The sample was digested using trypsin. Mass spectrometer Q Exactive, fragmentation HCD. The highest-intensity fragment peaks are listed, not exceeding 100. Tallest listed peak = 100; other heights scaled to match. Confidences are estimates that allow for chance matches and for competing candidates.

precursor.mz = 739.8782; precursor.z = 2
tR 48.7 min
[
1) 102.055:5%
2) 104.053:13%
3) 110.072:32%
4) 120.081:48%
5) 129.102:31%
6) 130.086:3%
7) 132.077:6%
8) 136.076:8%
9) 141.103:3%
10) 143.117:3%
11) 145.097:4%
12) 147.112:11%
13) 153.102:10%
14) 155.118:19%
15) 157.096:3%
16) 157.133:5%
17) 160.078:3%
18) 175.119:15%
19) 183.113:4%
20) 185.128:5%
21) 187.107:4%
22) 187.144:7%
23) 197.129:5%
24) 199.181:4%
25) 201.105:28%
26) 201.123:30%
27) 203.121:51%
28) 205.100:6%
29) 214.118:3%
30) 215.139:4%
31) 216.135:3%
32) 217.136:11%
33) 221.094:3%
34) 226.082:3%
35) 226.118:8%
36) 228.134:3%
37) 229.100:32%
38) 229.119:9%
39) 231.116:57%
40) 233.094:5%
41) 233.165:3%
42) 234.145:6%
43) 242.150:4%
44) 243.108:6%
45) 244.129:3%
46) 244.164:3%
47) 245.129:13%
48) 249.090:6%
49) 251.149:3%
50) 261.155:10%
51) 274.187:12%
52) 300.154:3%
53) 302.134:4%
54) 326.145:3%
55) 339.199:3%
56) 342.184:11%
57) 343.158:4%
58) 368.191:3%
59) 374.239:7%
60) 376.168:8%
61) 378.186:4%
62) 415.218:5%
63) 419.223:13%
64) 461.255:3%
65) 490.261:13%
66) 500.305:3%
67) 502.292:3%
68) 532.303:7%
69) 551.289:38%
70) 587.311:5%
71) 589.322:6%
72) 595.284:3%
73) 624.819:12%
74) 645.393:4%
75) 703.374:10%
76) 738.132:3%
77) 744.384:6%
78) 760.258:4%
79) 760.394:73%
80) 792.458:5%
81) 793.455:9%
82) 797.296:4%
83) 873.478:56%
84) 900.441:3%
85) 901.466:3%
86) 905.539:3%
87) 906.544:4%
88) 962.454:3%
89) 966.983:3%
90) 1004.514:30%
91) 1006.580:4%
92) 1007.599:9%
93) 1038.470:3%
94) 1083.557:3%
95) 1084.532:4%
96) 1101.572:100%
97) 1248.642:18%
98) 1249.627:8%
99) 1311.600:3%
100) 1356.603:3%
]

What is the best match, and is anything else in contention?
- VMFPMIGNVSEVR | 0.99

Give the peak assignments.
102.055 (immonium E); 104.053 (immonium M); 120.081 (immonium F); 175.119 (y(1)); 187.107 (internal VS); 201.105 (internal PM-CO); 201.123 (internal EV-CO); 203.121 (a(2)); 214.118 (internal NV); 229.100 (internal PM); 229.119 (internal EV); 231.116 (b(2)); 245.129 (internal FP); 274.187 (y(2)); 342.184 (internal PMI); 376.168 (internal MFP); 378.186 (b(3)); 415.218 (internal VSEV); 490.261 (y(4)); 551.289 (y(10)^2); 624.819 (y(11)^2); 703.374 (y(6)); 760.394 (y(7)); 873.478 (y(8)); 1004.514 (y(9)); 1083.557 (y(10)-H2O); 1101.572 (y(10)); 1248.642 (y(11))